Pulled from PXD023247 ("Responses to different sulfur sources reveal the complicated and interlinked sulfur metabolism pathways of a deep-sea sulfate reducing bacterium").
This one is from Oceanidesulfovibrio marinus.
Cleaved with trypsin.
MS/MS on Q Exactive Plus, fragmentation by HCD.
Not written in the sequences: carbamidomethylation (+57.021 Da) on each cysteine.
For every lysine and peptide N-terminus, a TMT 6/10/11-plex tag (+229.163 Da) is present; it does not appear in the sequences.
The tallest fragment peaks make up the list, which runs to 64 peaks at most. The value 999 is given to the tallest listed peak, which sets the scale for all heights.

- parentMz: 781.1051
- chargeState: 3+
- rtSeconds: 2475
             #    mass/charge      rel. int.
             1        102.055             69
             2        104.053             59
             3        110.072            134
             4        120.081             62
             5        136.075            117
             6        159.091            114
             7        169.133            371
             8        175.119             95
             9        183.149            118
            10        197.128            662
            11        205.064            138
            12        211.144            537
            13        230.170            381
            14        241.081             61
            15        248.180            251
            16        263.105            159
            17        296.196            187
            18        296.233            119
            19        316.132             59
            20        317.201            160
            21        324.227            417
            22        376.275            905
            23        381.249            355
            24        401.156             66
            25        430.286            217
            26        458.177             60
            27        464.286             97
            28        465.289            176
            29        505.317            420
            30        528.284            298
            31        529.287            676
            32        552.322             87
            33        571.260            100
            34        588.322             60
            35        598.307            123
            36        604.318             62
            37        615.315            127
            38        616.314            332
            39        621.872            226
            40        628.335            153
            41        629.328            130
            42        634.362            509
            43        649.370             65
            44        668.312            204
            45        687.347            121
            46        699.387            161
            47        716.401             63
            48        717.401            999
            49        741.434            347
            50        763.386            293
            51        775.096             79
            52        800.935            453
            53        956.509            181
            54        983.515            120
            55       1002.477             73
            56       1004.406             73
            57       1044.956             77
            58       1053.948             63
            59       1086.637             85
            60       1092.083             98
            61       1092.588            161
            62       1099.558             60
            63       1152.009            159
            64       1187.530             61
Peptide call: SLPVDGWDRPVAAVASDK [very likely]
Calculated mass: 2340.2843 Da | Precursor mass error: +3.9 ppm | Intensity explained: 26% | Bonds covered: 7 of 17
Assignments: 159.091 -> imm. W | 230.170 -> tag ion | 317.201 -> b1 | 376.275 -> y1 | 430.286 -> b2 | 621.872 -> y10²⁺ | 628.335 -> b9²⁺ | 649.370 -> y4 | 741.434 -> b5 | 775.096 -> p-H2O³⁺ | 800.935 -> y13²⁺ | 956.509 -> y16²⁺ | 983.515 -> b17²⁺ | 1086.637 -> y9 | 1099.558 -> b8